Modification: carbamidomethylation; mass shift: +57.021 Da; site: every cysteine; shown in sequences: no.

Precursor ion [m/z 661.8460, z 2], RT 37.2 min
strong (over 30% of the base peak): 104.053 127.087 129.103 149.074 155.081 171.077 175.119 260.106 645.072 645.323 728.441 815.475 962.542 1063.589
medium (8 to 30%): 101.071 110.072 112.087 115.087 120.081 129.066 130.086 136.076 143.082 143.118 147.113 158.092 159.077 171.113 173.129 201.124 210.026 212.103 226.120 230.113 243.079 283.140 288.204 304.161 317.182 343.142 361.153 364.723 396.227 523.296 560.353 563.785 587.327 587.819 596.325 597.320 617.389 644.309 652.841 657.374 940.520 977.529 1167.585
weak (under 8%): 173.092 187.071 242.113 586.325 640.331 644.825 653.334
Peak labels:
* 175.119 = y1 +R
* 288.204 = y2 +L
* 560.353 = y5 +GSK
* 728.441 = y7 +PA
* 364.723 = y7++
* 815.475 = y8 +S
* 962.542 = y9 +F
* 1063.589 = y10 +T
* 596.325 = y11++ +Q
* 260.106 = b2 +MQ
* 361.153 = b3 +T
* 158.092 = y1-NH3
* 523.296 = y10-H2O++
* 587.327 = y11-H2O++
* 587.819 = y11-NH3++
* 243.079 = b2-NH3
* 343.142 = b3-H2O
* 652.841 = parent-H2O++
* 653.334 = parent-NH3++
* 129.066 = int. AG
* 212.103 = int. QT-H2O
* 226.120 = int. PAG
* 230.113 = int. QT
* 101.071 = imm Q
* 104.053 = imm M
* 112.087 = imm R-NH3
* 120.081 = imm F
Best match: MQTFSPAGSKLR (very strong)
Modifications: none
Chemical formula: C57H95N17O17S
Protein: Laminin subunit alpha-5 (LAMA5, O15230)
Organism: Homo sapiens

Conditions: Source species: Homo sapiens. The sample: material: lung tissue; clinical group: adjacent non-malignant lung tissue; method: nanoLC-MS/MS, Q Exactive Plus, data-dependent, label-free. The enzyme used for digestion was trypsin. The fragments were produced by HCD.